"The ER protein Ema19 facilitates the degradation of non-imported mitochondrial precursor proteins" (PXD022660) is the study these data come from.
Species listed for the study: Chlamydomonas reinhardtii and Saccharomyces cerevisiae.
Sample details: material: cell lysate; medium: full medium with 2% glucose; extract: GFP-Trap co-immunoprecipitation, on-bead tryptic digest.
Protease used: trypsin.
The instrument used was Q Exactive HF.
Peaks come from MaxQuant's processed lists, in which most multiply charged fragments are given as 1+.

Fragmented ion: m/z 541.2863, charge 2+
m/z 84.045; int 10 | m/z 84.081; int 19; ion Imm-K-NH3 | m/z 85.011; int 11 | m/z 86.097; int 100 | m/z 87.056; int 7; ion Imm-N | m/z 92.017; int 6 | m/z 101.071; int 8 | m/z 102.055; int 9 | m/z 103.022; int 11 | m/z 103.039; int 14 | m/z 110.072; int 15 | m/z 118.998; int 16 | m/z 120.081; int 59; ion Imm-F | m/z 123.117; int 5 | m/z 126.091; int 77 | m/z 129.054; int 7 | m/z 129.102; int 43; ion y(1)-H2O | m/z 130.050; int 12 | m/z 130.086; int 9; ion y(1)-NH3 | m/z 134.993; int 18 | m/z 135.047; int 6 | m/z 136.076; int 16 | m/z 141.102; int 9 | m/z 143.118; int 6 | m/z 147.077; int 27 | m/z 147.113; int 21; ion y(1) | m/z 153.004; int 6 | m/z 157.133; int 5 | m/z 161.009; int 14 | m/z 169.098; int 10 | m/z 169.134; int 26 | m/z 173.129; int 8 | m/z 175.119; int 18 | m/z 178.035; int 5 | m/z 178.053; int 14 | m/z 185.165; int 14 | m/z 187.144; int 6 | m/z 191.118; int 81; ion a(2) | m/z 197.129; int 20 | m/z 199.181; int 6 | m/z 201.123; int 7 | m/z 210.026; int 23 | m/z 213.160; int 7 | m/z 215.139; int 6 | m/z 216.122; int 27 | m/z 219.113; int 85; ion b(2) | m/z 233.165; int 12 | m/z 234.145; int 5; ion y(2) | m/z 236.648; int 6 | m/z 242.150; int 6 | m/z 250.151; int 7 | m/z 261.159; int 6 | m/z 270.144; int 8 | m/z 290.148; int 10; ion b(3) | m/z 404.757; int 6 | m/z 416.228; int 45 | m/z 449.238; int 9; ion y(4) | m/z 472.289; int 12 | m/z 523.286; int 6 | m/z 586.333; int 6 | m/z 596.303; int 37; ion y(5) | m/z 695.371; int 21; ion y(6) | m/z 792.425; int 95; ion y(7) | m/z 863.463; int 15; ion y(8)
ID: AFAPVFNTSK (0.99)
PTMs: none; Mass error: -2.2 ppm; Bond coverage: 7 of 9; Species: Saccharomyces cerevisiae; Neutral mass: 1080.558 Da; Cleavage: one end was not made by the enzyme